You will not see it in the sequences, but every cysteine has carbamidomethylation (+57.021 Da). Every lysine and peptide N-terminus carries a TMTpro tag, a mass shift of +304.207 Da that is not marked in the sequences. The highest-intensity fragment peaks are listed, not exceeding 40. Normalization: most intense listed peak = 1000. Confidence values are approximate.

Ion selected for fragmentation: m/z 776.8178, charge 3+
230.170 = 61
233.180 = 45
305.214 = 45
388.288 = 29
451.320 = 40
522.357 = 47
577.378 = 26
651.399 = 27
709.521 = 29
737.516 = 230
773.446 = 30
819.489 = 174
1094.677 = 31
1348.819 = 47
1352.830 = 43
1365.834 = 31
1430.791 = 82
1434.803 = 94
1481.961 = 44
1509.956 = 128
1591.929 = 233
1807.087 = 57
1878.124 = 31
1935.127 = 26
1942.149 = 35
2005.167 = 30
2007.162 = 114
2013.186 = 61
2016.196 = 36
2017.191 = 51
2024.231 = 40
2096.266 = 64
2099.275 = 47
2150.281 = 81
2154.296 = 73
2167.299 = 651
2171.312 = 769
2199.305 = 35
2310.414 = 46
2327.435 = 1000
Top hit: KPENKPAEAK
Confidence: very high
PTMs: only the fixed ones | Theoretical neutral mass: 2327.4319 Da | Precursor error: -0.1 ppm | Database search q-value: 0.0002
Ion assignments: intact tag = 305.214, y(1) = 451.320, y(2) = 522.357, y(3) = 651.399, a(1) = 709.521, b(1) = 737.516, internal-PENK = 773.446, y(5) = 819.489, y(7)-NH3 = 1348.819, y(7) = 1365.834, a(5) = 1481.961, b(5) = 1509.956, y(9) = 1591.929, b(8) = 1807.087, b(9) = 1878.124

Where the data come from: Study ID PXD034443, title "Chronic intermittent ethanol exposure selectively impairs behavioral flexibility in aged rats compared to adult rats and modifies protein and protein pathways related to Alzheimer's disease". The sample analysed here came from Rattus norvegicus. Recorded for this sample: material: hippocampus; time: aged (70 weeks old at start); tmt mix: ethanol gavage and water gavage rats; fraction: 12. Protease for the digest: trypsin. MS used: Q Exactive HF.